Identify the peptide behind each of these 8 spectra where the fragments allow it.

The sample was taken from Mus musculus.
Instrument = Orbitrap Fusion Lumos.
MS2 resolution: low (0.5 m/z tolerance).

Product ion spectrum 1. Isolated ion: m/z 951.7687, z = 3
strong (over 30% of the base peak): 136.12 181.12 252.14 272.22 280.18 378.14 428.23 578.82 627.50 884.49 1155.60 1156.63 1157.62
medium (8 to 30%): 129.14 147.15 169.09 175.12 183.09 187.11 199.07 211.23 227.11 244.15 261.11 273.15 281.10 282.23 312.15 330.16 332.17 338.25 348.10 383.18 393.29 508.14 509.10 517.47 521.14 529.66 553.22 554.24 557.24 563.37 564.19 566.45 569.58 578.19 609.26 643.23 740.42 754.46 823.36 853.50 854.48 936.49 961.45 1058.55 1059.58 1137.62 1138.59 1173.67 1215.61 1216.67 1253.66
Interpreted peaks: nothing assigned
Likeliest peptide: no reliable match

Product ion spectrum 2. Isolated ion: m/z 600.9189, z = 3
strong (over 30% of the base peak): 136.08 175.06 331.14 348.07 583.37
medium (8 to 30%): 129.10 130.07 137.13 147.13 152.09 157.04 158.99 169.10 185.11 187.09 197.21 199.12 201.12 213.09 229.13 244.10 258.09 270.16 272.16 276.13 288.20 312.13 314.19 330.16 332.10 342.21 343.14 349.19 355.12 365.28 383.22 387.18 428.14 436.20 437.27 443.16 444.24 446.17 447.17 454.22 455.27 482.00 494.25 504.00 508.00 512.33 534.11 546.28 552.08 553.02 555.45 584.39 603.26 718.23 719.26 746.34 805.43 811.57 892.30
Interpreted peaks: 147.13: y1; 276.13: y2; 534.11: y4; 169.10: b2; 270.16: b3; 383.22: b4; 454.22: b5; 583.37: b6; 129.10: y1-H2O; 387.18: y3-H2O; 603.26: y5-H3PO4; 718.23: y6-H3PO4; 365.28: b4-H2O; 719.26: y6-H3PO4 M+1
Likeliest peptide: APTLAELDSSDS[+79.9663]EEEK
Match probability: 0.75
Other contenders: APTLAELDSS[+79.9663]DSEEEK (0.15); APTLAELDS[+79.9663]SDSEEEK (0.10)

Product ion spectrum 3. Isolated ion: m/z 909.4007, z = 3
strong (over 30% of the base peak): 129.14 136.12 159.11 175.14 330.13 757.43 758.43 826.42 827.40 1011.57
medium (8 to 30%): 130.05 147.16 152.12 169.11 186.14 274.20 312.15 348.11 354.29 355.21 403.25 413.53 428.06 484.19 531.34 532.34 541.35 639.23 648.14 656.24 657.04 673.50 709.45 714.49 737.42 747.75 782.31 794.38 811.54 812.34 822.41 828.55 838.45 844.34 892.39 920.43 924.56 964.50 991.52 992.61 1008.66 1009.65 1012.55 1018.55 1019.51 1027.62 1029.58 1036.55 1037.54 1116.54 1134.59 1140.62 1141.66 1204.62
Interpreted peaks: nothing assigned
Likeliest peptide: no confident match

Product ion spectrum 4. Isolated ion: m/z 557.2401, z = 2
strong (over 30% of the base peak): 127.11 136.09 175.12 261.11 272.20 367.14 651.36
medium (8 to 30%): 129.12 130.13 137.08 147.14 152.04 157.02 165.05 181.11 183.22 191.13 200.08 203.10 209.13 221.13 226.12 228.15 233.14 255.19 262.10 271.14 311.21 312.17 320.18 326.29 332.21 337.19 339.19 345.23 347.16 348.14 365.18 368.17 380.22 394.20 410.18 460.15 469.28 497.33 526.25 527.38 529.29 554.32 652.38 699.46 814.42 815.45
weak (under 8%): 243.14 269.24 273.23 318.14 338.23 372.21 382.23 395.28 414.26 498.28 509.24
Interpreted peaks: 175.12: y1; 272.20: y2; 497.33: y4; 554.32: y5; 651.36: y6; 326.29: y6^2; 209.13: b2; 255.19: y2-NH3; 382.23: y3-H2O; 191.13: b2-H2O; 365.18: b4-H3PO4; 181.11: a2; 498.28: y4 M+1; 652.38: y6 M+1
Likeliest peptide: [-17.0265]-QPSS[+79.9663]PGPQPR
Match probability: 0.70
Other contenders: [-17.0265]-QPS[+79.9663]SPGPQPR (0.30)

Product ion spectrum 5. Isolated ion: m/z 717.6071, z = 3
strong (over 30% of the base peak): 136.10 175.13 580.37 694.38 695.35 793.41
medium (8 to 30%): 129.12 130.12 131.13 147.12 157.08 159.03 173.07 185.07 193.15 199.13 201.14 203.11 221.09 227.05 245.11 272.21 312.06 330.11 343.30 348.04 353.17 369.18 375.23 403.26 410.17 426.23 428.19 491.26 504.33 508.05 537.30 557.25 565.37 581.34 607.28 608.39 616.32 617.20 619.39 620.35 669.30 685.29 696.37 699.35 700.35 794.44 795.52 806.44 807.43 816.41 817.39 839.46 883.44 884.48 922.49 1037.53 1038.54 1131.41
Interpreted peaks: 175.13: y1; 375.23: y3; 504.33: y4; 607.28: y5; 694.38: y6; 793.41: y7; 922.49: y8; 1037.53: y9; 619.39: y11^2; 203.11: b2; 157.08: y1-H2O; 185.07: b2-H2O; 428.19: b4-H2O; 557.25: b5-H2O; 1131.41: b11-H3PO4; 685.29: precursor-H3PO4^3; 608.39: y5 M+1; 695.35: y6 M+1; 794.44: y7 M+1; 1038.54: y9 M+1
Likeliest peptide: DSDKES[+79.9663]GDAEDEVSCETVR
Match probability: 0.60
Other contenders: DS[+79.9663]DKESGDAEDEVSCETVR (0.35)

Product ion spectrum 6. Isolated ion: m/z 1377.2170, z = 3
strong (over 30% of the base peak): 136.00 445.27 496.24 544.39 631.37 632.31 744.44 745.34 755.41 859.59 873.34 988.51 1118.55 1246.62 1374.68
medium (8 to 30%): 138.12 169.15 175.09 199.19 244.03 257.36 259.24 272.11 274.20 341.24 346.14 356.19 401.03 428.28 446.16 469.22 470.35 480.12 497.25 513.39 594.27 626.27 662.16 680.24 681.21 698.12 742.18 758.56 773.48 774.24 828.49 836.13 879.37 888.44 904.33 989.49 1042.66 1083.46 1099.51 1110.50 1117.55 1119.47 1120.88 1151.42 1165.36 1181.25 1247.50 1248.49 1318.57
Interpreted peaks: nothing assigned
Likeliest peptide: no confident match

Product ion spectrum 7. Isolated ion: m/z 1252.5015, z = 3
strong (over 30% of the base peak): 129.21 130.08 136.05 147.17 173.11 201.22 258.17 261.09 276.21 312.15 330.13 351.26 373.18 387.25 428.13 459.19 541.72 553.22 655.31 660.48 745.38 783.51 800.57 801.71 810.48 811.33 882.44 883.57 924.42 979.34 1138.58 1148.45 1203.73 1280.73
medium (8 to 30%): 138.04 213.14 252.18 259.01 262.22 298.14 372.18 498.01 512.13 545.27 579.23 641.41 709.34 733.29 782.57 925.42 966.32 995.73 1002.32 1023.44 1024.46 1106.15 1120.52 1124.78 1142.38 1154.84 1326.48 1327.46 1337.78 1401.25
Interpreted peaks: 147.17: y1; 276.21: y2; 201.22: b2; 330.13: b3; 459.19: b4; 810.48: b7; 1023.44: b9; 1138.58: b10; 129.21: y1-H2O; 545.27: y5-H3PO4; 312.15: b3-H2O; 1120.52: b10-H2O; 173.11: a2; 1203.73: b30^3 or y20-H3PO4^2
Likeliest peptide: SLEETLHNVDLS[+79.9663]S[+79.9663]DDELPRDEEALEDS[+79.9663]AEEK at M+1
Match probability: 0.99

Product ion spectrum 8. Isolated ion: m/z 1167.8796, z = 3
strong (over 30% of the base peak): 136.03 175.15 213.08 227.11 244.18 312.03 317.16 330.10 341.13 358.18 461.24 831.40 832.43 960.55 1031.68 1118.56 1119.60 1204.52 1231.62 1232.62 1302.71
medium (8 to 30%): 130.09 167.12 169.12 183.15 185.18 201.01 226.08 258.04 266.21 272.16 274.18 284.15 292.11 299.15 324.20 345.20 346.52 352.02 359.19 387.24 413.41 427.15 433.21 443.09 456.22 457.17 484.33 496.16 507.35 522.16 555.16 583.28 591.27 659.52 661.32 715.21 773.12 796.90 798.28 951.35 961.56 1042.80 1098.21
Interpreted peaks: nothing assigned
Likeliest peptide: unassigned